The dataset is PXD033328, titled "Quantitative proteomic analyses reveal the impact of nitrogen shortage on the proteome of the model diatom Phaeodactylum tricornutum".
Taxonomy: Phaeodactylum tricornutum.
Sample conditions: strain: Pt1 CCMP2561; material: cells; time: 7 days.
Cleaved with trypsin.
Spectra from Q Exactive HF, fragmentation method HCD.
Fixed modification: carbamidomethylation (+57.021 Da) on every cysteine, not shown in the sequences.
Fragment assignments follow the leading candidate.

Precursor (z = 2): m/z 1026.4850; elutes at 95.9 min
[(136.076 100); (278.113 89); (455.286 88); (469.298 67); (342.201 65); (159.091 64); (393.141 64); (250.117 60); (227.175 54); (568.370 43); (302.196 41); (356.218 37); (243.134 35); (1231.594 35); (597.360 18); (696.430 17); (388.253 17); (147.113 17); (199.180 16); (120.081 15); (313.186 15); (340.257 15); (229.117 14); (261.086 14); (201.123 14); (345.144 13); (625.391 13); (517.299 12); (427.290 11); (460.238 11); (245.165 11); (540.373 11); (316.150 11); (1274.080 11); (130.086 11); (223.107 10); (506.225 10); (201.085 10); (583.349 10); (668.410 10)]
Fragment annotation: 147.11 (y1) | 388.25 (y4) | 517.30 (y5) | 1231.59 (y11) | 278.11 (b2) | 393.14 (b3) | 506.23 (b4) | 130.09 (y1-NH3) | 261.09 (b2-NH3) | 250.12 (a2) | 316.15 (DLS internal) | 342.20 (DIL internal) | 356.22 (ILE internal) | 136.08 (imm(Y))
Assignment: NYDLSDILEEEDVEAAVK
Assignment confidence: 0.90
Mods: none; Chemical formula: C88H138N20O36; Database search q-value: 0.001; Stretches of unproven order: N1-Y2, S5-I7, L8-V13, A15-V17